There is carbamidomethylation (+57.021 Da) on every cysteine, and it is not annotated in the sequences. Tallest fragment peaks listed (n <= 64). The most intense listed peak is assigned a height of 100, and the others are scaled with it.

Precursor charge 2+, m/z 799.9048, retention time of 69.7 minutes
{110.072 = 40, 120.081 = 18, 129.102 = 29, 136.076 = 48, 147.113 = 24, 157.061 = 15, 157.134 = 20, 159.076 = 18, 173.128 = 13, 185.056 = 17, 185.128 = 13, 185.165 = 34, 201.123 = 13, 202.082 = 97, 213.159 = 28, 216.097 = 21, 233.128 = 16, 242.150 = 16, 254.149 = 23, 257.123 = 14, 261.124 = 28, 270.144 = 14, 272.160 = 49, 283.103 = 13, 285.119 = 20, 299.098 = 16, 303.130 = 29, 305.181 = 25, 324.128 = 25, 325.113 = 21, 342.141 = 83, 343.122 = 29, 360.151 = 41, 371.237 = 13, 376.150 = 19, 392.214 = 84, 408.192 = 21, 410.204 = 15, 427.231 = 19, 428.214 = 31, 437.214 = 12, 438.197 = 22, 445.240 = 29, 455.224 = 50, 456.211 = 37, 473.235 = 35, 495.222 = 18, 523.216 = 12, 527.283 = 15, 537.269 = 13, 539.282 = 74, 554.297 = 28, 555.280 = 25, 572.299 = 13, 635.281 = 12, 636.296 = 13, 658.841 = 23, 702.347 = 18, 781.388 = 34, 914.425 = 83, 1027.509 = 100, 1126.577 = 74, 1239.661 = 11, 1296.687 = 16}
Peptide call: SNTGLVIDPYFSGTK 0.99
PTMs: none
Molecular formula: C72H111N17O24
Monoisotopic mass: 1597.7988 Da
Precursor mass error: -2.3 ppm
Bond coverage: 11 of 14
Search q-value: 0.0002
Residues whose order the peaks leave open: S1-N2, D8-P9, G13-T14
Peak identities:
{110.072 = 40 = ?, 120.081 = 18 = F immonium, 129.102 = 29 = y1-H2O, 136.076 = 48 = Y immonium, 147.113 = 24 = y1, 157.061 = 15 = ?, 157.134 = 20 = ?, 159.076 = 18 = TG internal, 173.128 = 13 = ?, 185.056 = 17 = b2-NH3, 185.128 = 13 = ?, 185.165 = 34 = LV-CO internal, 201.123 = 13 = ?, 202.082 = 97 = b2, 213.159 = 28 = LV internal, 216.097 = 21 = NT internal, 233.128 = 16 = PY-CO internal, 242.150 = 16 = ?, 254.149 = 23 = TGL-H2O internal, 257.123 = 14 = ?, 261.124 = 28 = PY internal, 270.144 = 14 = ?, 272.160 = 49 = TGL internal, 283.103 = 13 = ?, 285.119 = 20 = b3-H2O, 299.098 = 16 = ?, 303.130 = 29 = b3, 305.181 = 25 = y3, 324.128 = 25 = ?, 325.113 = 21 = ?, 342.141 = 83 = b4-H2O, 343.122 = 29 = b4-NH3, 360.151 = 41 = b4, 371.237 = 13 = ?, 376.150 = 19 = DPY internal, 392.214 = 84 = y4, 408.192 = 21 = PYF internal, 410.204 = 15 = ?, 427.231 = 19 = ?, 428.214 = 31 = ?, 437.214 = 12 = ?, 438.197 = 22 = ?, 445.240 = 29 = a5, 455.224 = 50 = b5-H2O, 456.211 = 37 = b5-NH3, 473.235 = 35 = b5, 495.222 = 18 = PYFS internal, 523.216 = 12 = DPYF internal, 527.283 = 15 = ?, 537.269 = 13 = ?, 539.282 = 74 = y5, 554.297 = 28 = b6-H2O, 555.280 = 25 = b6-NH3, 572.299 = 13 = b6, 635.281 = 12 = ?, 636.296 = 13 = ?, 658.841 = 23 = ?, 702.347 = 18 = y6, 781.388 = 34 = y7-H2O, 914.425 = 83 = y8, 1027.509 = 100 = y9, 1126.577 = 74 = y10, 1239.661 = 11 = y11, 1296.687 = 16 = y12}

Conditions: Digest: trypsin. Precursors were fragmented using HCD; instrument: Q Exactive HF.